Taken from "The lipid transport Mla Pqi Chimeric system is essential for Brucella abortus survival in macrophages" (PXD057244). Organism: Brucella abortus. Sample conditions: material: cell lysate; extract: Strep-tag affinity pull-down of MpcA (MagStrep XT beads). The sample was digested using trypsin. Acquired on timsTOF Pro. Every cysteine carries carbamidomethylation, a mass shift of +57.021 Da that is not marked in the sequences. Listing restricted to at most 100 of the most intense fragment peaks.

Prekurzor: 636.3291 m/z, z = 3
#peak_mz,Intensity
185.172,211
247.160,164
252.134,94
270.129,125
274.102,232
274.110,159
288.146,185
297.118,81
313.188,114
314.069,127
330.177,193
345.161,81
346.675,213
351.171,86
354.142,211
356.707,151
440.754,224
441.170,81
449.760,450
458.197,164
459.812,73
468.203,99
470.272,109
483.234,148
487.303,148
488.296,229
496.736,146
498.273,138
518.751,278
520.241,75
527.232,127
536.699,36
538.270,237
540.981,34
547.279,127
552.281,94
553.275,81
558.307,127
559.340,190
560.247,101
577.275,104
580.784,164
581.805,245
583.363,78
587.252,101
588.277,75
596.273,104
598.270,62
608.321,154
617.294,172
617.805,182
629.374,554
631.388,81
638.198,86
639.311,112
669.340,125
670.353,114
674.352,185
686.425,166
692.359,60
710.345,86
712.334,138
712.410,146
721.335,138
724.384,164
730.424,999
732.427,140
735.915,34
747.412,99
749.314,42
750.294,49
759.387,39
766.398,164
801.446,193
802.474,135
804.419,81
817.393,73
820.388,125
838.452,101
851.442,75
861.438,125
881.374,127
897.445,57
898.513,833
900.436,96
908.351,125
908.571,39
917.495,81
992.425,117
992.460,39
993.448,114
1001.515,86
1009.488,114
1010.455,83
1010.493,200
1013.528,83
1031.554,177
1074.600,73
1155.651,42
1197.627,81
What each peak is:
487.303 y4
629.374 y6
730.424 y7
801.446 y8
898.513 y9
449.760 y9²⁺
1197.627 y12
552.281 b4
639.311 b5
710.345 b6
1009.488 b9
470.272 y4-NH3
712.410 y7-H2O
356.707 y7-H2O²⁺
440.754 y9-H2O²⁺
498.273 y10-NH3²⁺
669.340 y14-H2O²⁺
820.388 b7-H2O
992.460 b9-NH3
313.188 AQI internal
Rank 1: FIYQSAQGNPATAAQIAR (prob. 0.90)
Modifications: none | Precursor mass error: -2.2 ppm | Share of listed intensity explained: 33% | Bonds covered: 8 of 17 | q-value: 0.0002 | Protein match: ABC transporter, periplasmic substrate-binding protein, hypothetical (BruAb1_2028, Q57AK5) | Taxon: Brucella abortus | Residues whose order the peaks leave open: F1-Q4, Q7-N9, Q15-R18